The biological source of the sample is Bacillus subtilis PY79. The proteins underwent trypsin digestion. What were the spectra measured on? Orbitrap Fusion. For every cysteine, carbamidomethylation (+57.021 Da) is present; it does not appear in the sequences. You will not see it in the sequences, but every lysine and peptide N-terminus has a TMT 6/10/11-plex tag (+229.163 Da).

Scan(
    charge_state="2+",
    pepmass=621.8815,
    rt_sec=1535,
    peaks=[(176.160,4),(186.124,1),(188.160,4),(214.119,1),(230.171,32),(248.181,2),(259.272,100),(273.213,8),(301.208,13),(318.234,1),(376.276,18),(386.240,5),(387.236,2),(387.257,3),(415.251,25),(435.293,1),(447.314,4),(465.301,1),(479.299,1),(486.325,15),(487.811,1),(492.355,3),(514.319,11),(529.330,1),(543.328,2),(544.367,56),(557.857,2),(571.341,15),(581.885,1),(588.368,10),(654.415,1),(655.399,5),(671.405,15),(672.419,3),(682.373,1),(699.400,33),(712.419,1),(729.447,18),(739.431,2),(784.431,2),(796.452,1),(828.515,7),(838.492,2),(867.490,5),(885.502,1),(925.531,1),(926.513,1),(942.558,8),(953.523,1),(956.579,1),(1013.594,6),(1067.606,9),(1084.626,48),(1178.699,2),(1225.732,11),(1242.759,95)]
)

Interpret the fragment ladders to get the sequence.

Precursor m/z 621.8815 at 2+ works out to 1241.748 Da neutral mass.

y series, C-terminal residue first, counted from water plus a proton (19.018):
y1 376.276: +357.258 = K(+229.16)
y2 447.314: +71.038 = A
y3 544.367: +97.053 = P
y4 672.419: +128.052 = Q
y5 729.447: +57.028 = G
y6 828.515: +99.068 = V
y7 942.558: +114.043 = N
From: last y ion; to: whole peptide (MH+); difference: 300.20 = A with the terminal +229.16

b series, N-terminal residue first, counted from a proton (1.007):
b1 301.208: +300.201 = A with the terminal +229.16
b2 415.251: +114.043 = N
b3 514.319: +99.068 = V
b4 571.341: +57.022 = G
b5 699.400: +128.059 = Q
b6 796.452: +97.052 = P
b7 867.490: +71.038 = A
Delta mass, final b ion to full peptide (MH+ minus water): 357.26 = K(+229.16)

Assigned peptide ANVGQPAK, theoretical mass 1241.750 Da.

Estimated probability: 99%
Labelled peaks: internal NV-CO (186.124), internal NV (214.119), intact tag (230.171), a1 (273.213), b1 (301.208), y1 (376.276), a2 (387.257), b2 (415.251), y2 (447.314), a3 (486.325), b3 (514.319), y3 (544.367), b4 (571.341), y4-H2O (654.415), y4-NH3 (655.399), a5 (671.405), y4 (672.419), b5-NH3 (682.373), b5 (699.400), y5-NH3 (712.419), y5 (729.447), b6 (796.452), y6 (828.515), b7 (867.490), y7-NH3 (925.531), y7 (942.558), precursor (1242.759)